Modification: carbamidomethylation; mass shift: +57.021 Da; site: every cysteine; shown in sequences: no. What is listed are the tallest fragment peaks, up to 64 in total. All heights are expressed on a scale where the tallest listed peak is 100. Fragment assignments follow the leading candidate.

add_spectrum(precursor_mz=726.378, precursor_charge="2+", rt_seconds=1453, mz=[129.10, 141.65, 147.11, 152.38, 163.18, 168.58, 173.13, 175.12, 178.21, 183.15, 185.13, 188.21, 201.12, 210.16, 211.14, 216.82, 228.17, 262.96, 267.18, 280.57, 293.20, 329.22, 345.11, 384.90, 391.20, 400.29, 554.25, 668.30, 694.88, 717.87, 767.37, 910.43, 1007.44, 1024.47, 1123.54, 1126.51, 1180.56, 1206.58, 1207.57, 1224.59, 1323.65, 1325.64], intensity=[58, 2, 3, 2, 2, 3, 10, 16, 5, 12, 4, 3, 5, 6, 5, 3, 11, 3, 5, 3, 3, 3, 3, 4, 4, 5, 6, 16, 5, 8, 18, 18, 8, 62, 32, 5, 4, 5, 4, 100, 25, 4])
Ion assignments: 173.13 internal VT-28, 175.12 y1, 201.12 internal VT, 210.16 b2-18, 211.14 b2-17, 228.17 b2, 329.22 b3, 391.20 y3, 554.25 y4, 668.30 y5, 717.87 precursor-17^2+, 767.37 y6, 910.43 y7, 1007.44 y8-17, 1024.47 y8, 1123.54 y9, 1206.58 y10-18, 1207.57 y10-17, 1224.59 y10, 1323.65 y11
Proposed sequence: KVTVNE[Methyl]VNYTDR (confidence 90%)
PTMs: methylation on E6
Formula: C62H102N18O22
Matched intensity: 72%
Neutral mass: 1450.741 Da
Order not fixed by the main ion series: T10-D11

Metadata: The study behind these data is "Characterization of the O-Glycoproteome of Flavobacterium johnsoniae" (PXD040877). This one is from Flavobacterium johnsoniae UW101. Sample details: strain: UW101; extract: SDS-PAGE gel bands, trypsin digest. Proteolysis: trypsin. MS instrument: Orbitrap Fusion Lumos.